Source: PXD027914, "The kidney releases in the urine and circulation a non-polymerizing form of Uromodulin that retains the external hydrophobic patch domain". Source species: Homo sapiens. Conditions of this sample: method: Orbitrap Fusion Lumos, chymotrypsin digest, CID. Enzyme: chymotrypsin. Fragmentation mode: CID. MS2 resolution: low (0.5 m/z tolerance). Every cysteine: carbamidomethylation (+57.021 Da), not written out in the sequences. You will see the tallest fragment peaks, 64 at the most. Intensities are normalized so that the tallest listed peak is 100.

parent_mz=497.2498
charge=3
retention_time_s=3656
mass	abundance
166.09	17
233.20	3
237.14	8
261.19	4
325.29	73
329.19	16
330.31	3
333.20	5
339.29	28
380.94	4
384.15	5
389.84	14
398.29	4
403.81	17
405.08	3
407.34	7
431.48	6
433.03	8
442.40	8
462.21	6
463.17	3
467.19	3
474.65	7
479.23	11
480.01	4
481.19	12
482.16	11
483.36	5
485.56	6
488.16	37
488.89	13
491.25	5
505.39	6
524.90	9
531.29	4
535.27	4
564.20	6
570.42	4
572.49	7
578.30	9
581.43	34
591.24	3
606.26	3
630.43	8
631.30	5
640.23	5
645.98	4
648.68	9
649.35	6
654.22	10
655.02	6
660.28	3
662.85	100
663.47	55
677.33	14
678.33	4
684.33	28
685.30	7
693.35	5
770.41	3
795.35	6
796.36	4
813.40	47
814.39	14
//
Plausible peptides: {"LDHDPVENKIYF": "high"}
PTMs: none | Formula: C69H100N16O21 | Calculated mass: 1488.7249 Da | Explained intensity: 47% | Bond coverage: 8 of 11 | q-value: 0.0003 | Protein match: Pro-epidermal growth factor (EGF, P01133) | Location: 517-528 | Precursor neutral mass: 1488.728 Da | Termini: one end was not made by the enzyme | Residues whose order the peaks leave open: L1-D4
Fragment assignments: {"166.09": "y1", "329.19": "y2", "339.29": "b6++", "403.81": "b7++", "407.34": "y6++", "481.19": "b4", "505.39": "y8++", "524.90": "b9++", "570.42": "y4", "578.30": "b5", "581.43": "b10++", "662.85": "b11++", "677.33": "b6", "678.33": "b6 M+1", "684.33": "y5", "685.30": "y5 M+1", "813.40": "y6", "814.39": "y6 M+1"}